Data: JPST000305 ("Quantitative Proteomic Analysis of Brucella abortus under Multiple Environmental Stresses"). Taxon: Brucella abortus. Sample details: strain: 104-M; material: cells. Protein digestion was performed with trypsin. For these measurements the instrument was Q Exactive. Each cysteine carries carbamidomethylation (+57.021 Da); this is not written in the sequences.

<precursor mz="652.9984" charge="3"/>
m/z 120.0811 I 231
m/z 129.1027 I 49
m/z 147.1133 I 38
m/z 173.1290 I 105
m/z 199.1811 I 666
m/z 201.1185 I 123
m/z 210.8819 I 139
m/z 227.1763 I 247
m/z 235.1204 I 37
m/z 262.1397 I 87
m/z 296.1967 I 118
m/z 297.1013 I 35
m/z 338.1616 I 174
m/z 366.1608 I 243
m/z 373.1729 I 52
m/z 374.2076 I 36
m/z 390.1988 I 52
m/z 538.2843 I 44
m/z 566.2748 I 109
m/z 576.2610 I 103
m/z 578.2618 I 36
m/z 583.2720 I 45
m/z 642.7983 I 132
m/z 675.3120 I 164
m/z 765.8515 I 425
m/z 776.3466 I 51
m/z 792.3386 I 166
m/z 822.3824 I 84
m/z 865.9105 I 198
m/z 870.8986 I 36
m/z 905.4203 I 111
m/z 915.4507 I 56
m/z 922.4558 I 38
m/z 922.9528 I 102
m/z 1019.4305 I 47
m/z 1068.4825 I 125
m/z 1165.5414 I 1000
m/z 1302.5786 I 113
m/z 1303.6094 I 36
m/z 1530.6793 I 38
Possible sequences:
  ILSLPMHPYLSEADQDK, probability 99%
Modified residues: none
Chemical formula: C87H137N21O28S
Mass error: +3.6 ppm
Matched intensity: 74%
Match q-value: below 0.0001
Organism: Brucella abortus
Measured neutral mass: 1955.973 Da
Stretches of unproven order: P5-M6, S11-E12, A13-D14
Matched peaks: {"1165.5414": "y10", "199.1811": "a2", "765.8515": "y13++", "227.1763": "b2", "366.1608": "int. PMH", "865.9105": "y15++", "792.3386": "y7", "642.7983": "y11-H2O++", "1068.4825": "y9", "296.1967": "b3-H2O", "1302.5786": "y11", "905.4203": "y8", "576.2610": "y5", "262.1397": "y2", "822.3824": "y14++", "373.1729": "y3-NH3", "390.1988": "y3", "129.1027": "y1-H2O", "583.2720": "y10++", "1530.6793": "y13", "147.1133": "y1", "922.4558": "y16++", "235.1204": "int. HP", "374.2076": "int. PYL"}